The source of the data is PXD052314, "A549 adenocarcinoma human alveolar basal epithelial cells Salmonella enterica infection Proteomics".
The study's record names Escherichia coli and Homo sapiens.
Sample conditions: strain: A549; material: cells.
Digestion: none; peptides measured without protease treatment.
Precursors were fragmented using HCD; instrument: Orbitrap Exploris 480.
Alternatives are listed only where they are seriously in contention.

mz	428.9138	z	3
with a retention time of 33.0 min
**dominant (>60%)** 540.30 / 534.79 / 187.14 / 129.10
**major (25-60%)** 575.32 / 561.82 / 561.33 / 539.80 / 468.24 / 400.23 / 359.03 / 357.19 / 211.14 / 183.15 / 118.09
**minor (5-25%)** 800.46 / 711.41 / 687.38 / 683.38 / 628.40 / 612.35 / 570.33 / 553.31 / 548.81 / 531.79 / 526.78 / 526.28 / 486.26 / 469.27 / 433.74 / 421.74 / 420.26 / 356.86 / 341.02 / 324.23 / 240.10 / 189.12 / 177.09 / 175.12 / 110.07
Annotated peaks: 118.09 y1 +V, 189.12 y2 +A, 687.38 y6, 800.46 y7 +L, 548.81 b9^2, 570.33 y10-NH3^2, 240.10 b2-H2O, 468.24 b4-NH3, 433.74 b7-NH3^2, 539.80 b9-H2O^2, 540.30 b9-NH3^2, 575.32 b10-H2O^2
Peptide: QEKVLERVNAV - highly likely, 90%
Mods: none; Elemental formula: C55H97N17O18; Calculated mass: 1283.7197 Da; Share of listed intensity explained: 31%; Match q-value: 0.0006; From protein: Proteasome activator complex subunit 2 (PSME2, Q9UL46); Residues: 143-153; Precursor neutral mass: 1283.720 Da; Residues the ladder does not order: Q1-V4, E6-N9